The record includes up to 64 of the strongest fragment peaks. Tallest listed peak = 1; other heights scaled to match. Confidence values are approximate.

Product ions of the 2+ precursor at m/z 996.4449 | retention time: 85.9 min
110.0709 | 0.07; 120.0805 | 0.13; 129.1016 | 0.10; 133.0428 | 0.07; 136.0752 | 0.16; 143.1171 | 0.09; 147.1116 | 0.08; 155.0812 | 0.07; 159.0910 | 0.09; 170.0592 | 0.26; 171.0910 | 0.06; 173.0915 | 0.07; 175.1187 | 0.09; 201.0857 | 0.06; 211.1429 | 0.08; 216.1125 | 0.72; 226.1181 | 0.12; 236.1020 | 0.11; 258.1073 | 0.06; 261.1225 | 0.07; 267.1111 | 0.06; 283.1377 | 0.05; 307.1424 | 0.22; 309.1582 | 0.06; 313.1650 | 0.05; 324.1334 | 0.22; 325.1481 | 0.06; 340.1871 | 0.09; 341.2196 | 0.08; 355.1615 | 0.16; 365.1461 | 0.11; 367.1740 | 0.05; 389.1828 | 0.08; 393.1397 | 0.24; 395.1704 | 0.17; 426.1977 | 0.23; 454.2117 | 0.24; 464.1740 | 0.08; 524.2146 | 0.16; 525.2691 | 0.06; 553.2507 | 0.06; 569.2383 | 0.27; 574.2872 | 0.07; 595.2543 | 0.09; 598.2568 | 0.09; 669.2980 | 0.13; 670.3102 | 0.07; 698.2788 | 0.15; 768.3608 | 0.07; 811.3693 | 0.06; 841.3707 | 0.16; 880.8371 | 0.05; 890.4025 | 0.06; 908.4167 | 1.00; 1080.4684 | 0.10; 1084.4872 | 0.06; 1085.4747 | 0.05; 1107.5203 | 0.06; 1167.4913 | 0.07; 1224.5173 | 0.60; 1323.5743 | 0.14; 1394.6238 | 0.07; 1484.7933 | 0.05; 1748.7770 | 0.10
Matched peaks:
ion	m/z
y1	147.1116
y2	307.1424
y3	454.2117
y4	569.2383
y5	698.2788
y6	811.3693
y7	908.4167
y9	1080.4684
y10	1167.4913
y11	1224.5173
y12	1323.5743
y13	1394.6238
b5	598.2568
b6	669.2980
b7	768.3608
y1-18	129.1016
y7-18	890.4025
a3	313.1650
internal PG	155.0812
internal PL	211.1429
internal PGA	226.1181
internal AE(cam)	258.1073
internal PLE	340.1871
imm. F	120.0805
imm. C(cam)	133.0428
imm. W	159.0910
ID: WPGAE(cam)AVGSGDPLEDFC(cam)K
Certainty: toss-up, 50%
Other possibilities: (cam)-WPGAEAVGSGDPLEDFC(cam)K, long shot, 30%; something else, long shot, 20%
The doubt is over which residue is modified.
Precursor neutral mass: 1990.875 Da

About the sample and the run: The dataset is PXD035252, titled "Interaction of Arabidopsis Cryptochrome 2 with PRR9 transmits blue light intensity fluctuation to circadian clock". Species of origin: Arabidopsis thaliana. The sample: genotype: PRR9:PRR9-GFP transgenic; material: seedlings; treatment: blue light 40 µmol m-2 s-1; time: 5 h blue light from ZT0 (ZT5); medium: MS medium with 3% sucrose; extract: GFP-Trap immunoprecipitation of PRR9-GFP, on-bead trypsin digest. Digestion protease: trypsin. Precursors were fragmented using HCD; instrument: Orbitrap Fusion Lumos.